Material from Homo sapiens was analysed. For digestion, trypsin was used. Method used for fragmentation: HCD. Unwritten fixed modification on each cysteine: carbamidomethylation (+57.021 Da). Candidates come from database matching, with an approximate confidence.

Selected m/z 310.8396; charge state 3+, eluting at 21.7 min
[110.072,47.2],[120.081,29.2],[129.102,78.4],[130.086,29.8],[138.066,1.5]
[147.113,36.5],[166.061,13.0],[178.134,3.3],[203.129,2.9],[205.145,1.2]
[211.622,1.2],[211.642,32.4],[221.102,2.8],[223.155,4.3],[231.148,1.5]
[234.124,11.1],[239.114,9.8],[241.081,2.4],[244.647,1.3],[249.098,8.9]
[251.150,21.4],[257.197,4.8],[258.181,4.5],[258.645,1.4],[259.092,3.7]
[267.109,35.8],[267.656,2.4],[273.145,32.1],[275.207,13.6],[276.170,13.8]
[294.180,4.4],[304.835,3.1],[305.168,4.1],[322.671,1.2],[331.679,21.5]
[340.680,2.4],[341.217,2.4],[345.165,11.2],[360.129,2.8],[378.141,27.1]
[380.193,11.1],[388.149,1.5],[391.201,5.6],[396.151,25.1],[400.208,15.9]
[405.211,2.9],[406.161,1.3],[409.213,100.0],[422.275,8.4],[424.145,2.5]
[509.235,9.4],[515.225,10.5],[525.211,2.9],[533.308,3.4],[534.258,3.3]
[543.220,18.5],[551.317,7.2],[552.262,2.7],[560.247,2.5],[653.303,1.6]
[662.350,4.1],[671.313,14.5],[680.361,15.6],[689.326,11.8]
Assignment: IHEEFKK
Confidence: 99%
Chemical formula: C43H67N11O12 | Calculated mass: 929.4971 Da | Error: -0.1 ppm | Share of listed intensity explained: 85% | Backbone bonds with an ion: 6 of 6 | Organism: Homo sapiens | Precursor neutral mass: 929.497 Da | Residues whose order the peaks leave open: none
Peak labels: 147.11: y1, 275.21: y2, 422.28: y3, 211.64: y3²⁺, 551.32: y4, 680.36: y5, 340.68: y5²⁺, 409.21: y6²⁺, 273.15: y6³⁺, 251.15: b2, 380.19: b3, 509.24: b4, 129.10: y1-H2O, 130.09: y1-NH3, 257.20: y2-H2O, 258.18: y2-NH3, 203.13: y3-NH3²⁺, 533.31: y4-H2O, 662.35: y5-H2O, 331.68: y5-H2O²⁺, 400.21: y6-H2O²⁺, 223.16: a2, 304.84: precursor-H2O³⁺, 239.11: internal HE-CO, 241.08: internal EE-H2O, 249.10: internal HE-H2O, 259.09: internal EE, 267.11: internal HE, 276.17: internal FK, 378.14: internal HEE-H2O, 388.15: internal EEF-H2O, 396.15: internal HEE, 405.21: internal EFK, 406.16: internal EEF, 534.26: internal EEFK, 543.22: internal HEEF, 110.07: imm H, 120.08: imm F